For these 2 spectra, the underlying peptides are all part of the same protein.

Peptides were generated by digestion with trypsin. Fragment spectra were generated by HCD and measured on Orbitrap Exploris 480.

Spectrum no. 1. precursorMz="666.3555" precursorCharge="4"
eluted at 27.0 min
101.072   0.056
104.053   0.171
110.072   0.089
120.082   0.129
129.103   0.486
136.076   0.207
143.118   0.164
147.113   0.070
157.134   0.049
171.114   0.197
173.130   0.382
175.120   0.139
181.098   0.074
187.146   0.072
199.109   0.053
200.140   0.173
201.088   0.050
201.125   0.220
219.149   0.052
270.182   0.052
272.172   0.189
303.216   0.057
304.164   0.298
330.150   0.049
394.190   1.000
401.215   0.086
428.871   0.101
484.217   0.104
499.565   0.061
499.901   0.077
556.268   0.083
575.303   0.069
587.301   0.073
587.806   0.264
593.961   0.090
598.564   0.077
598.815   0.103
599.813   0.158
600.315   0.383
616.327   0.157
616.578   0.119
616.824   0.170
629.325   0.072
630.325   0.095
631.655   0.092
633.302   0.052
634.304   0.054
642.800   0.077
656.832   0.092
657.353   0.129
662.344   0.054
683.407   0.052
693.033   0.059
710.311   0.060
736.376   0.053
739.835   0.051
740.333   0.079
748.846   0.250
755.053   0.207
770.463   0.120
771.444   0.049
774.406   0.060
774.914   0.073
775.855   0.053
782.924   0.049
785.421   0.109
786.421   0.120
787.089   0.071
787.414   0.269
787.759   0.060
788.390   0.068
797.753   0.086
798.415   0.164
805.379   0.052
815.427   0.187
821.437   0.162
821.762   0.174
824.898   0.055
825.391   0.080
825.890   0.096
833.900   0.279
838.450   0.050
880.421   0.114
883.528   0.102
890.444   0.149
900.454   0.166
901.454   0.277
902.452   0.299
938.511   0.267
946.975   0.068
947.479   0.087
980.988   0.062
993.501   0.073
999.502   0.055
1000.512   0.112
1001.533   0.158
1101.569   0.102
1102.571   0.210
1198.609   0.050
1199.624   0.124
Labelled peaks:
175.120: y1 +R
304.164: y2 +E
575.303: y4 +RD
394.190: y6^2+ +PD
642.800: y10^2+
428.871: y10^3+
748.846: y12^2+ +PD
499.565: y12^3+
805.379: y13^2+ +L
833.900: y14^2+ +G
556.268: y14^3+
890.444: y15^2+ +L
593.961: y15^3+
946.975: y16^2+ +L
631.655: y16^3+
693.033: y18^3+ +AL
755.053: y20^3+ +GE
797.753: y21^3+ +K
598.564: y21^4+
821.437: y22^3+ +A
616.327: y22^4+
201.125: b2 +TV
657.353: b7
883.528: b9 +LL
938.511: b18^2+
787.089: b22^3+
739.835: y12-H2O^2+
740.333: y12-NH3^2+
824.898: y14-H2O^2+
825.391: y14-NH3^2+
173.130: a2
484.217: DPDR internal
710.311: PDERPD internal
499.901: y12^3+ isotope
598.815: y21^4+ isotope
616.578: y22^4+ isotope
616.824: y22^4+ 2nd isotope
825.890: y14-NH3^2+ isotope
947.479: y16^2+ isotope
Suggested sequence: TVAKGEALLLGLPDERPDPDRDER
Reliability: 99%
Close rivals: none in contention
Probably co-isolated: MPTVDGVIDEPR [z=2] - y2 272.172, b3 330.150, y3 401.215, y5 629.325, y7 785.421

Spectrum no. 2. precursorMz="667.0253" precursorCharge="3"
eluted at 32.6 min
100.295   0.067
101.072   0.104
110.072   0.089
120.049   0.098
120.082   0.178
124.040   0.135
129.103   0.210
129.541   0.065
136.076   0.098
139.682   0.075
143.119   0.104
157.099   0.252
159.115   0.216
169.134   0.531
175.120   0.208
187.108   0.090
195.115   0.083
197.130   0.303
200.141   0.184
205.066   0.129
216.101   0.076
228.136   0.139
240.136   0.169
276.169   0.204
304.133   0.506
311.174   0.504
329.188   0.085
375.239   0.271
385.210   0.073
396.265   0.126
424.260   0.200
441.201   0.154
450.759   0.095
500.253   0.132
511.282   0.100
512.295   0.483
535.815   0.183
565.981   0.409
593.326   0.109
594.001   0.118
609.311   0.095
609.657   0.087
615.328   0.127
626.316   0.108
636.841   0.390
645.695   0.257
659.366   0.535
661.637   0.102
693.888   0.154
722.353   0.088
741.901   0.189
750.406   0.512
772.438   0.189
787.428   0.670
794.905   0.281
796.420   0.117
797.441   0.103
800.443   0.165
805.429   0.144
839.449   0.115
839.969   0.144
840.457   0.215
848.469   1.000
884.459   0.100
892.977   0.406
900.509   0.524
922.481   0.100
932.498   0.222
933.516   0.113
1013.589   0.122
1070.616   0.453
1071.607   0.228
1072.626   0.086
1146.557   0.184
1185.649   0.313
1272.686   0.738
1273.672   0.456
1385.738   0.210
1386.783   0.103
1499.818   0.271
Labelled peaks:
175.120: y1 +R
276.169: y2 +T
375.239: y3 +V
512.295: y4 +H
659.366: y5 +F
787.428: y6 +Q
900.509: y7 +L
450.759: y7^2+
1013.589: y8 +L
1070.616: y9 +G
535.815: y9^2+
1185.649: y10 +D
593.326: y10^2+
1272.686: y11 +S
636.841: y11^2+
1499.818: y13 +NL
750.406: y13^2+
848.469: y15^2+ +PV
565.981: y15^3+
157.099: b2 +VG
304.133: b3 +M[+15.9949]
500.253: b5 +PV
385.210: y6-H2O^2+
741.901: y13-NH3^2+
240.136: b3-CH4SO
129.103: a2
645.695: p-CH4SO^3+
169.134: PV-CO internal
197.130: PV internal
200.141: NL-CO internal
205.066: GM[+15.9949] internal
228.136: NL internal
311.174: PVN internal
424.260: PVNL internal
626.316: PVNLSD internal
101.072: imm Q
110.072: imm H
120.082: imm F
Suggested sequence: VGM[+15.9949]PVNLSDGLLQFHVTR
Reliability: 99%
Close rivals: none in contention

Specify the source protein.
Pyruvate kinase (pyk, A0A4V0YR92, Solidesulfovibrio carbinolicus).

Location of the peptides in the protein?
TVAKGEALLLGLPDERPDPDRDER (82-105), VGMPVNLSDGLLQFHVTR (121-138).

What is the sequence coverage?
Coverage by residue: 42 of 475 (9%).